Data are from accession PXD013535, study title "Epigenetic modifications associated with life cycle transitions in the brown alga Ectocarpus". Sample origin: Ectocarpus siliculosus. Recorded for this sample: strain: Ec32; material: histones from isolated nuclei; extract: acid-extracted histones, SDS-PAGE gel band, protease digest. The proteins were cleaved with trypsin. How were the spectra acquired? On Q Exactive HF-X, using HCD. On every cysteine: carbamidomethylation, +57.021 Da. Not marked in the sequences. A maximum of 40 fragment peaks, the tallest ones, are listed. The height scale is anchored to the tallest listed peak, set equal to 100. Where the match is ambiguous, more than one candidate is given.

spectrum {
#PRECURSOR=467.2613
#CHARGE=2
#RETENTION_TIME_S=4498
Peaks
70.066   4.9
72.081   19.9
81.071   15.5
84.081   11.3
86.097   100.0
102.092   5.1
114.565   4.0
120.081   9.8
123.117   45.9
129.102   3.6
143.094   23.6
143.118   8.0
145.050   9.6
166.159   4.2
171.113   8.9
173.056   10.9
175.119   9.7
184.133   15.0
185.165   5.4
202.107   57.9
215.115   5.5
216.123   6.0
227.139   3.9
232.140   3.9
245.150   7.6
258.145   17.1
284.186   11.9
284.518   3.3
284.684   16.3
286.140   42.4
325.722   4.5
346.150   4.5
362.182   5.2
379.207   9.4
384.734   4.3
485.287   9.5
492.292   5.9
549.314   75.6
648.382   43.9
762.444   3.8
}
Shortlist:
  DGLVGLFGR 99%
Formula: C42H68N12O12
Bonds covered: 7 of 8
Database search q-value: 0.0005
Protein: Mitochondrial carrier protein (Esi_0132_0023, D8LEK6)
Protein's organism: Ectocarpus siliculosus
Order not shown by the fragments: D1-G2
Ion assignments: 175.12 [y1] | 232.14 [y2] | 379.21 [y3] | 492.29 [y4] | 549.31 [y5] | 648.38 [y6] | 173.06 [b2] | 286.14 [b3] | 215.12 [y2-NH3] | 362.18 [y3-NH3] | 258.15 [a3] | 143.12 [int GL-CO] | 171.11 [int GL] | 72.08 [Imm-V] | 86.10 [Imm-L/I] | 120.08 [Imm-F]